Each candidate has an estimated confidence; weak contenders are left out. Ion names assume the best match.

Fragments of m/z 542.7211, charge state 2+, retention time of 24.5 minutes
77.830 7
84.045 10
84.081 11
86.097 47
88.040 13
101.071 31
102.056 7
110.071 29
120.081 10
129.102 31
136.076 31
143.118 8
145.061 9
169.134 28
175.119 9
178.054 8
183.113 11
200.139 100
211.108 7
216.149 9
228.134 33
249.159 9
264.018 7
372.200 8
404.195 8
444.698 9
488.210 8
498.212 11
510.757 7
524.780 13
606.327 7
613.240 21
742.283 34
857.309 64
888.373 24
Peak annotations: 84.045: imm. E-H2O, 86.097: imm. L/I, 88.040: imm. D, 102.056: imm. E, 136.076: imm. Y, 175.119: y1, 200.139: a2, 211.108: b2-NH3, 228.134: b2, 498.212: y3, 613.240: y4, 742.283: y5, 857.309: y6
Best candidate: NLDEN(+0.98)YC(+57.02)R (prob. 0.99)
Mods: deamidation on N5 and carbamidomethylation on C7
Monoisotopic mass: 1083.4291 Da
Share of listed intensity explained: 57%
Cleavages seen: 5 of 7
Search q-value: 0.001
Species: Homo sapiens
Measured neutral mass: 1083.428 Da
Order taken from the database: N1-L2, Y6-C7

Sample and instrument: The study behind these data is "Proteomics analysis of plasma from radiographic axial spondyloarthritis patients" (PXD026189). Sample: Homo sapiens. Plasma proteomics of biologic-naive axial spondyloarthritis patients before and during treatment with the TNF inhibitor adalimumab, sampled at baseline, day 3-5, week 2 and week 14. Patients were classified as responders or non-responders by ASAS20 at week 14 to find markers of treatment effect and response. Experimental condition: material: depleted plasma; treatment: adalimumab; clinical group: axial spondyloarthritis, responder. Digestion enzyme: trypsin. Instrument for these spectra: Q Exactive HF.